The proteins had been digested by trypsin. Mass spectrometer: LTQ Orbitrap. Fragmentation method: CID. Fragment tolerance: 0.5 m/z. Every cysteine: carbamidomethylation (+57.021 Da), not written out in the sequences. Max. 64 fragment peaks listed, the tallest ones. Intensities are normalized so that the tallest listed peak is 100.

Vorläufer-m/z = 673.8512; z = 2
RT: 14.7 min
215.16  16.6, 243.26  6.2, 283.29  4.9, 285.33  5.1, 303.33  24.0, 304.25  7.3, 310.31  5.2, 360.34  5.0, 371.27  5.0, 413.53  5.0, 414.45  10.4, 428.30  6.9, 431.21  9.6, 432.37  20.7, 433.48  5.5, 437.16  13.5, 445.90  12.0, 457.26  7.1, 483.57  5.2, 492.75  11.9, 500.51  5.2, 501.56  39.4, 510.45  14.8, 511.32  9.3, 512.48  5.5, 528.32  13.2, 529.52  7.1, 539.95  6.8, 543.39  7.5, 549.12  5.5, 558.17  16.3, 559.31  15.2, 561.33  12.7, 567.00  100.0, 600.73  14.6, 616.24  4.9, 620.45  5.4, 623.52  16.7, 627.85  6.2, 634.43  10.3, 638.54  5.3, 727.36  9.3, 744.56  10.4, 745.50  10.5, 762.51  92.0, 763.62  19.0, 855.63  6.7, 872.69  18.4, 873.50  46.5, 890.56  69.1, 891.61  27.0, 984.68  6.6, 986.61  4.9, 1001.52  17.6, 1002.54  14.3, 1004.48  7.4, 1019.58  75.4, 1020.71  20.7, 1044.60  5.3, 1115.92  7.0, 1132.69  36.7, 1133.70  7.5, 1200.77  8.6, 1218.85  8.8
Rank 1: TLIEQSNEERK
Confidence in the match: confident
Mods: none; Chemical formula: C55H95N17O22; Error: +3.0 ppm; Cleavages seen: 9 of 10; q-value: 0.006; Precursor neutral mass: 1345.688 Da; Order not fixed by the main ion series: S6-N7
Assignments:
| m/z | ion |
|---|---|
| 567.00 | y9^2 |
| 762.51 | y6 |
| 1019.58 | y8 |
| 890.56 | y7 |
| 873.50 | y7-NH3 |
| 501.56 | y8-H2O^2 |
| 1132.69 | y9 |
| 891.61 | y7 isotope |
| 303.33 | y2 |
| 1020.71 | y8 isotope |
| 432.37 | y3 |
| 763.62 | y6 isotope |
| 1001.52 | y8-H2O |
| 623.52 | y10^2 |
| 215.16 | b2 |
| 510.45 | y8^2 |
| 561.33 | y4 |
| 445.90 | y7^2 |
| 745.50 | y6-NH3 |
| 744.56 | y6-H2O |
| 1200.77 | b10 |
| 543.39 | y4-H2O |
| 1133.70 | y9 isotope |
| 457.26 | b4 |
| 433.48 | y3 isotope |
| 1044.60 | b9 |
| 310.31 | b3-H2O |
| 285.33 | y2-H2O |